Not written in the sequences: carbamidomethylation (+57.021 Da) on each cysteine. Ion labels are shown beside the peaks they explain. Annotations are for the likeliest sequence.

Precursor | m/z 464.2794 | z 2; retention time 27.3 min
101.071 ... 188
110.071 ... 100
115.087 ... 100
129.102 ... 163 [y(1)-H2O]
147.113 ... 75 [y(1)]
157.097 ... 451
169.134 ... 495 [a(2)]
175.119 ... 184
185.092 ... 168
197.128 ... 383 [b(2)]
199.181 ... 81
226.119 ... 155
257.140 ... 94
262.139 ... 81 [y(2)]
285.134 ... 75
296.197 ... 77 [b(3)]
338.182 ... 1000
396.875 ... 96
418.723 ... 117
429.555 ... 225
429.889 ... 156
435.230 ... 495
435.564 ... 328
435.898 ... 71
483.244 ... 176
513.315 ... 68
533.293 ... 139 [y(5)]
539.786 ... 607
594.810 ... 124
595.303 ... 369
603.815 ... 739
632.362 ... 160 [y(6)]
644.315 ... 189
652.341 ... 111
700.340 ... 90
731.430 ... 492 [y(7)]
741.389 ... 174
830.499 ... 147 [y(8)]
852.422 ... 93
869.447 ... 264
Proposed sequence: PVVVSALDK
Reliability: very high, 99%
Mods: none | Monoisotopic mass: 926.5437 Da | Mass error: +0.6 ppm | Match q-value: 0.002 | From protein: Citrate synthase (C0Q91_22285, A0A2A2UCH6) | Position in protein: 214-222

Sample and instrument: Digestion was done with trypsin. Mass spectrometer Orbitrap Exploris 480, fragmentation HCD.